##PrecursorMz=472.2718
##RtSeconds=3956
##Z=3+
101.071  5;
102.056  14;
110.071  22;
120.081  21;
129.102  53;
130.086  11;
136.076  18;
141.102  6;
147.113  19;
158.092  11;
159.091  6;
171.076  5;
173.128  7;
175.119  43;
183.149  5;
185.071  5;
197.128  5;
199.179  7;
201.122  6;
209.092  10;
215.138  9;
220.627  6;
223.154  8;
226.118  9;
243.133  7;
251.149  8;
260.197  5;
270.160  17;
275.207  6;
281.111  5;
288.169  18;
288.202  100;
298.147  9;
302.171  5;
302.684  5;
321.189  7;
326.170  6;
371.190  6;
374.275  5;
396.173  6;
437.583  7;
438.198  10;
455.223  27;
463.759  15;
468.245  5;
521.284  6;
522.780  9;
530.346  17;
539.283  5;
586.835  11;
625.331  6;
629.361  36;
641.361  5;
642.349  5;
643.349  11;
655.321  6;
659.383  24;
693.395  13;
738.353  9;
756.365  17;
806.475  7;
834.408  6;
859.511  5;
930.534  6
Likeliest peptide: NKLEASIENLRK (secure, 99%)
PTMs: none; Elemental formula: C60H107N19O20; Mass error: -0.3 ppm; Share of listed intensity explained: 27%; Bond coverage: 7 of 11; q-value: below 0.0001; Source protein: Ras GTPase-activating-like protein IQGAP2 (Iqgap2, Q3UQ44); Protein positions: 1042-1053; Neutral mass: 1413.794 Da
Annotation: imm(E) (102.056), y1-H2O (129.102), y1-NH3 (130.086), y1 (147.113), b2-NH3 (226.118), y5-H2O^2 (321.189), b4-NH3 (468.245), y9-H2O^2 (521.284), y4 (530.346), b5-NH3 (539.283), y10^2 (586.835), b6-H2O (625.331), y5-NH3 (642.349), b6 (643.349), y5 (659.383), y7 (859.511), y8 (930.534)

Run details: The sample was prepared from Mus musculus. The sample: genotype: wild type; material: intestine; extract: integral membrane fraction (carbonate-extracted); time: adult. Proteins were cut into peptides with trypsin.